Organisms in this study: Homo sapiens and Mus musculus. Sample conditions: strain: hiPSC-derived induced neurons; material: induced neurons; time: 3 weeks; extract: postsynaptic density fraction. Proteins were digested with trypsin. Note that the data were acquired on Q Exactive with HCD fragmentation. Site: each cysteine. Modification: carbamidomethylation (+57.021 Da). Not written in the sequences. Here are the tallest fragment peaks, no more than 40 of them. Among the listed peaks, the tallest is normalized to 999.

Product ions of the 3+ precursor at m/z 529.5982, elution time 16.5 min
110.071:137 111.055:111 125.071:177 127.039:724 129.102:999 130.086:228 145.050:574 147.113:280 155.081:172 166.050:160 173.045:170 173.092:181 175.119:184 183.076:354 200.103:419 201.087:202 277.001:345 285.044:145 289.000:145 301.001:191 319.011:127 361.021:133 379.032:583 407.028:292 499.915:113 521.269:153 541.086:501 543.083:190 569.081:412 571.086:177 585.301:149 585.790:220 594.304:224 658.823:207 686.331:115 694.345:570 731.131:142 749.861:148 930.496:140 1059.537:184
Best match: AQAEQEEQERLQK
Assignment confidence: 99%
Molecular formula: C64H107N21O26; Monoisotopic mass: 1585.7696 Da; Share of listed intensity explained: 40%; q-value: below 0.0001; Order not shown by the fragments: A1-Q2, E7-Q12
What each peak is:
110.071 137 n/a
111.055 111 n/a
125.071 177 n/a
127.039 724 n/a
129.102 999 y1-H2O
130.086 228 y1-NH3
145.050 574 n/a
147.113 280 y1
155.081 172 n/a
166.050 160 n/a
173.045 170 n/a
173.092 181 n/a
175.119 184 n/a
183.076 354 b2-NH3
200.103 419 b2
201.087 202 n/a
277.001 345 n/a
285.044 145 n/a
289.000 145 n/a
301.001 191 n/a
319.011 127 n/a
361.021 133 n/a
379.032 583 n/a
407.028 292 n/a
499.915 113 n/a
521.269 153 y8-H2O 2+
541.086 501 n/a
543.083 190 n/a
569.081 412 n/a
571.086 177 n/a
585.301 149 y9-H2O 2+
585.790 220 y9-NH3 2+
594.304 224 y9 2+
658.823 207 y10 2+
686.331 115 n/a
694.345 570 y11 2+
731.131 142 n/a
749.861 148 y12-NH3 2+
930.496 140 y7
1059.537 184 y8